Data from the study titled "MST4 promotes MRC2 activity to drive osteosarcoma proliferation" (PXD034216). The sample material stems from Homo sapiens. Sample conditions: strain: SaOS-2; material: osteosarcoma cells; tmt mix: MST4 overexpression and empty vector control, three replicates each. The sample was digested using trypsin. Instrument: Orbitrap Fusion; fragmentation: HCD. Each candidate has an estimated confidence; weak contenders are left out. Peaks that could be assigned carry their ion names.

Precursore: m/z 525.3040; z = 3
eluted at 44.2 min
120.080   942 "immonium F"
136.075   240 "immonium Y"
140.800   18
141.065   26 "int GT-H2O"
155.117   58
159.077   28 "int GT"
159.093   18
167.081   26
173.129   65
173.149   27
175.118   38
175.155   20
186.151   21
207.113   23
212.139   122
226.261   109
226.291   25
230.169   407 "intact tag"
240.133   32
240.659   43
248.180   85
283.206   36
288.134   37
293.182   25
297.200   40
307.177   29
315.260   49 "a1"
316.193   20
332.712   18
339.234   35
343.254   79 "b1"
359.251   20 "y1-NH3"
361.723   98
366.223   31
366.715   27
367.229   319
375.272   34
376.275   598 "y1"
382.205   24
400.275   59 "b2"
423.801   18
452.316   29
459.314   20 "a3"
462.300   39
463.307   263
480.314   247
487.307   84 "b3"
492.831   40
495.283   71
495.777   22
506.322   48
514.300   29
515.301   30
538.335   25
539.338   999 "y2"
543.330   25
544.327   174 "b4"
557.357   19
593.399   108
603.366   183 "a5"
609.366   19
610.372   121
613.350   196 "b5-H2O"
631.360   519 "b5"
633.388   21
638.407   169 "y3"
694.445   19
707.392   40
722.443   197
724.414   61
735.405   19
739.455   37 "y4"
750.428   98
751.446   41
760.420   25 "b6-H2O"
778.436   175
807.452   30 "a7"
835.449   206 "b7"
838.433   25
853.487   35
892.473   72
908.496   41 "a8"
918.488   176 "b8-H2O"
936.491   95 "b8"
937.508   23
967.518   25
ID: (tmt)-IGSGSFGTVYK(tmt) (0.99)
PTMs: a TMT 6/10/11-plex tag on the N-terminus and a TMT 6/10/11-plex tag on K11; Formula: C67[13C]8H118N14[15N]2O20; Share of listed intensity explained: 61%; Bonds covered: 9 of 10; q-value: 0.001